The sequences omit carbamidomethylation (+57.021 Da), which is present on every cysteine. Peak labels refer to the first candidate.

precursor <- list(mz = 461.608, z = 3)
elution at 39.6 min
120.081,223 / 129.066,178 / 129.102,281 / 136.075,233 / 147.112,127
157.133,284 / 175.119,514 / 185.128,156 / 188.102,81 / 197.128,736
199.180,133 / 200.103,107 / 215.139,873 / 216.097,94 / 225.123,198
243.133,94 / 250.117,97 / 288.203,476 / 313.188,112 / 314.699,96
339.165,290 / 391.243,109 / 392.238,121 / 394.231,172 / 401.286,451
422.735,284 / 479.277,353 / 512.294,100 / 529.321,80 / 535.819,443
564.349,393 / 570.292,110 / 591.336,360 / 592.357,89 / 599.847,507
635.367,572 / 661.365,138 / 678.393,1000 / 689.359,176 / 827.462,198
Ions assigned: {"a2+": 157.133, "y1+": 175.119, "b2+": 185.128, "b3+": 313.188, "y5++": 314.699, "y7++": 422.735, "y8++": 479.277, "y4-NH3+": 512.294, "y4+": 529.321, "y9++": 535.819, "y10-NH3++": 591.336, "y10++": 599.847, "y11++": 635.367}
Peptide candidates:
* LAQLLSEVPTRR, firm, 99%
Molecular formula: C60H107N19O18
Bond coverage: 8 of 11
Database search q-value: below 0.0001
Precursor neutral mass: 1381.802 Da
Residues whose order the peaks leave open: S6-E7, P9-R11

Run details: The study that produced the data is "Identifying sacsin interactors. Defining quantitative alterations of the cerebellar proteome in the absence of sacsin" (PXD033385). Organisms in this study: Homo sapiens and Mus musculus. Sample conditions: strain: C57BL/6; material: cerebellum; genotype: wild type; extract: whole tissue lysate (8 M urea); method: Orbitrap Exploris 480. Protein cleavage by trypsin. Frag. method: HCD.